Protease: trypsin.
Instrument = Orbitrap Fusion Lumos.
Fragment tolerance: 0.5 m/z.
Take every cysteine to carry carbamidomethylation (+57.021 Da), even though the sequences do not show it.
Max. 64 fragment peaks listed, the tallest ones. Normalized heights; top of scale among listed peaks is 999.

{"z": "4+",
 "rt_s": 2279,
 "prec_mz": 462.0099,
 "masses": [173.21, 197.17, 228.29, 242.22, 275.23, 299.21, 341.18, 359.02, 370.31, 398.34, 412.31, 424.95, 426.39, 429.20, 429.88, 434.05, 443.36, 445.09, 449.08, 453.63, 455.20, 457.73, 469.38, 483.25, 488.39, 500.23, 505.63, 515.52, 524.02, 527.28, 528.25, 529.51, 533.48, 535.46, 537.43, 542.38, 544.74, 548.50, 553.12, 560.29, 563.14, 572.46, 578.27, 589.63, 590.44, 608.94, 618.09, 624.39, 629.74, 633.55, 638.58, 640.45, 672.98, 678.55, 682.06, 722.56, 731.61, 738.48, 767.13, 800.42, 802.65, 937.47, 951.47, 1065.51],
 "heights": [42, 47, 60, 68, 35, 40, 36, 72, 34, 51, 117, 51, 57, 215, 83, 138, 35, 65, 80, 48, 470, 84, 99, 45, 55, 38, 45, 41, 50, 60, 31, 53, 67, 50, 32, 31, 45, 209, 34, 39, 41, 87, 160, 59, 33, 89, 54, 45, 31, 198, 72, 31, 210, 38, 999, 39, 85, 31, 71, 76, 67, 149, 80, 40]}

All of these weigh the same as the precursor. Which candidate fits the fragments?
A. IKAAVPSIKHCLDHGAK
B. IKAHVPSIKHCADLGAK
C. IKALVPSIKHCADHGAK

Candidate A.

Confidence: 99%
Ions assigned: y3 = 275.23; y4 = 412.31; b9^2+ or y12^3+ = 455.20; prec-H2O^4+ = 457.73; y8^2+ = 469.38; b5 = 483.25; y5 = 527.28; y9^2+ = 533.48; y16^3+ = 578.27; y11^2+ = 633.55; y6 = 640.45; y12-H2O^2+ = 672.98; y12^2+ = 682.06; y13^2+ = 731.61; y14^2+ = 767.13; y7 = 800.42; y15^2+ = 802.65; y8 = 937.47; y9 = 1065.51